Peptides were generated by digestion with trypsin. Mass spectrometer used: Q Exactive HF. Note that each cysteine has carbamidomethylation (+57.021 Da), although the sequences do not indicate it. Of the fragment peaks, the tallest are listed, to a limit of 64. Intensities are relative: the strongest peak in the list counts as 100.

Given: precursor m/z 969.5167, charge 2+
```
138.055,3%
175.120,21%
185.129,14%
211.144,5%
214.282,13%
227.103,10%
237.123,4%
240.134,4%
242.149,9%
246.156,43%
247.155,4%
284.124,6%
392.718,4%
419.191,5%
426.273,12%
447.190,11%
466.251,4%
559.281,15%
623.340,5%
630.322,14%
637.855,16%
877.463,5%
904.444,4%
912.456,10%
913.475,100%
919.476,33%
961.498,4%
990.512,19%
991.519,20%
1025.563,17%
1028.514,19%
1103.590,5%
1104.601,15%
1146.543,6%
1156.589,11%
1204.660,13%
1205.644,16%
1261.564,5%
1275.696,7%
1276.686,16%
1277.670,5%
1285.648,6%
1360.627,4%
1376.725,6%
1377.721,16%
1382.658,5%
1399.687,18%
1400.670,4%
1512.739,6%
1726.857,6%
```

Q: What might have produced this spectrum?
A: LAIQLNEKDPSVAPTDAR
Chance of being right: 99%

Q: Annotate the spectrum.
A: y9+ 913.475; y2+ 246.156; y1+ 175.120; y10+ 1028.514; y13+ 1399.687; b9+ 1025.563; y5+ 559.281; b10-H2O+ 1104.601; y6+ 630.322; b2+ 185.129; b4+ 426.273; y11+ 1156.589; internal-IQ 242.149; y12+ 1285.648; y16++ 877.463; y13-NH3+ 1382.658
Likely also present: IPEGYTATLAPQEVGPHR (2+), giving b2+ 211.144; y4+ 466.251; y8+ 919.476; y9+ 990.512; y13+ 1376.725